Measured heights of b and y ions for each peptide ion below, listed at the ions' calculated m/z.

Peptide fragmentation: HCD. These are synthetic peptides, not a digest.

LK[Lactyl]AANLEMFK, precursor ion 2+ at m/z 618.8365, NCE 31
147.113   20% y1
294.181   16% y2
314.207   47% b2
334.178   1% y5++
342.208   2% b6++
385.245   14% b3
425.222   20% y3
456.282   2% b4
554.264   15% y4
562.294   23% y9++
570.325   2% b5
667.348   9% y5
683.409   3% b6
781.391   18% y6
812.451   1% b7
852.428   26% y7
923.466   100% y8
943.492   1% b8
1123.582   10% y9

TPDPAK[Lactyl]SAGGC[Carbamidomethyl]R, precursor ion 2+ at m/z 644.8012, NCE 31
175.119   100% y1
199.108   11% b2
314.135   31% b3
420.709   2% b8++
439.711   4% y8++
682.341   2% b6
769.373   4% b7
975.468   1% y9

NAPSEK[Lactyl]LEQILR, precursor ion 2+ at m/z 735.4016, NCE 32
175.119   72% y1
186.087   27% b2
283.140   11% b3
288.203   12% y2
401.287   7% y3
486.298   10% y7++
499.215   2% b5
529.346   13% y4
550.819   3% y8++
594.335   2% y9++
642.862   100% y10++
648.346   2% b11++
658.388   34% y5
678.380   9% y11++
699.331   2% b6
771.472   38% y6
812.415   2% b7
971.588   24% y7
1100.631   15% y8
1182.600   1% b10
1187.663   27% y9
1284.716   38% y10

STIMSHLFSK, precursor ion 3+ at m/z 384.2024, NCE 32
147.113   28% y1
189.087   57% b2
234.145   18% y2
302.171   3% b3
316.182   35% y5++
359.698   27% y6++
381.213   22% y3
385.697   1% b7++
425.218   65% y7++
481.760   45% y8++
494.297   38% y4
532.284   2% y9++
631.356   13% y5
718.388   100% y6
849.429   56% y7
962.513   2% y8

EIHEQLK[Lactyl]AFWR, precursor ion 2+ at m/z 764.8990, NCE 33
175.119   40% y1
361.198   8% y2
380.193   45% b3
508.267   16% y3
509.235   11% b4
579.304   34% y4
637.294   10% b5
643.836   99% y9++
700.378   9% y10++
750.378   6% b6
779.420   42% y5
892.504   46% y6
950.494   7% b7
1020.562   84% y7
1149.605   100% y8
1286.664   22% y9

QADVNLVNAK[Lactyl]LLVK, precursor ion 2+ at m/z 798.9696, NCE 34
147.113   78% y1
200.103   57% b2
246.181   27% y2
315.130   61% b3
359.265   42% y3
414.198   20% b4
472.349   42% y4
672.465   28% y5
743.503   23% y6
857.545   100% y7
956.614   62% y8
1069.698   31% y9
1183.741   47% y10
1282.809   13% y11
1397.836   30% y12

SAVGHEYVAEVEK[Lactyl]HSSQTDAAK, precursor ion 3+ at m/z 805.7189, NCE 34
147.113   54% y1
159.076   25% b2
218.150   40% y2
258.145   10% b3
289.187   54% y3
404.214   15% y4
452.225   32% b5
472.725   37% y9++
505.262   15% y5
522.243   7% b10++
572.783   37% y10++
581.268   44% b6
633.320   6% y6
637.305   8% y11++
686.839   11% y12++
720.352   53% y7
744.331   40% b7
751.360   7% y13++
786.879   24% y14++
804.886   10% b14++
807.384   100% y8
836.413   16% y15++
843.400   44% b8
848.402   11% b15++
914.437   28% b9
917.945   22% y16++
944.443   84% y9
982.466   21% y17++
1043.479   60% b10
1050.995   4% y18++
1063.985   31% b19++
1079.506   18% y19++
1099.503   12% b20++
1129.040   7% y20++
1142.548   18% b11
1144.559   32% y10
1271.590   35% b12
1273.602   36% y11
1372.670   13% y12
1471.706   22% b13
1501.713   9% y13
1572.750   13% y14